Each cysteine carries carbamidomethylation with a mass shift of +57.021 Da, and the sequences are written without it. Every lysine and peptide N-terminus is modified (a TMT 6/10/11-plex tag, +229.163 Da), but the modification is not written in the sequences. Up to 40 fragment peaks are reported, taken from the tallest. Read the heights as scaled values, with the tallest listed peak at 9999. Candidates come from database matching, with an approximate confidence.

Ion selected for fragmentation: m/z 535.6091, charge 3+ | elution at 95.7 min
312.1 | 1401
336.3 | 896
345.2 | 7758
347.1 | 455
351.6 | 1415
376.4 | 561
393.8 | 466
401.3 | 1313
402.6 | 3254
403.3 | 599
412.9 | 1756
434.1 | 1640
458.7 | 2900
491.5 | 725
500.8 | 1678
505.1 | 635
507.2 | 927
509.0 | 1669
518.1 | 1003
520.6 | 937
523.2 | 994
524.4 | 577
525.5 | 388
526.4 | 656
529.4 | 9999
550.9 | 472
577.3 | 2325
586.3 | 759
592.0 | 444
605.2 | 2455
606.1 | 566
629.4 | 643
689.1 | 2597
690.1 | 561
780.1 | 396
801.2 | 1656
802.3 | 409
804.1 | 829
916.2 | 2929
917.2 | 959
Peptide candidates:
1. DFLPVDPSASN[+0.9840]GR [strong, 85%]
PTMs: deamidation on N11
Elemental formula: C67[13C]4H110N17[15N]O24
Error: +0.6 ppm
Matched intensity: 79%
Bond coverage: 8 of 12
Taxon: Mus musculus
Neutral mass: 1603.805 Da
Explained peaks:
312.1 | 1401 <n/a>
336.3 | 896 <n/a>
345.2 | 7758 <y7++>
347.1 | 455 <y3>
351.6 | 1415 <b4++>
376.4 | 561 <n/a>
393.8 | 466 <n/a>
401.3 | 1313 <b5++>
402.6 | 3254 <y8++>
403.3 | 599 <n/a>
412.9 | 1756 <n/a>
434.1 | 1640 <y4>
458.7 | 2900 <b6++>
491.5 | 725 <y10-H2O++>
500.8 | 1678 <y10++>
505.1 | 635 <y5>
507.2 | 927 <b7++>
509.0 | 1669 <n/a>
518.1 | 1003 <n/a>
520.6 | 937 <n/a>
523.2 | 994 <n/a>
524.4 | 577 <n/a>
525.5 | 388 <n/a>
526.4 | 656 <n/a>
529.4 | 9999 <prec-H2O+++>
550.9 | 472 <b8++>
577.3 | 2325 <a3 or b9-H2O++>
586.3 | 759 <b9++>
592.0 | 444 <y6>
605.2 | 2455 <b3>
606.1 | 566 <b3 M+1>
629.4 | 643 <n/a>
689.1 | 2597 <y7>
690.1 | 561 <y7 M+1>
780.1 | 396 <n/a>
801.2 | 1656 <b5>
802.3 | 409 <b5 M+1>
804.1 | 829 <y8>
916.2 | 2929 <b6>
917.2 | 959 <b6 M+1>

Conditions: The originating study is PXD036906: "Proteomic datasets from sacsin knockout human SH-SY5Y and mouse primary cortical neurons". Species: Mus musculus. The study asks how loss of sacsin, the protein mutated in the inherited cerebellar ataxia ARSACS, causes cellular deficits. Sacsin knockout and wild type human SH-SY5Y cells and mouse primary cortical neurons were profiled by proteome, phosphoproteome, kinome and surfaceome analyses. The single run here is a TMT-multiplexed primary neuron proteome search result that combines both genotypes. Enzyme used for proteolysis: trypsin. Fragment ions were generated by CID. Fragment m/z values are accurate only to about 0.5.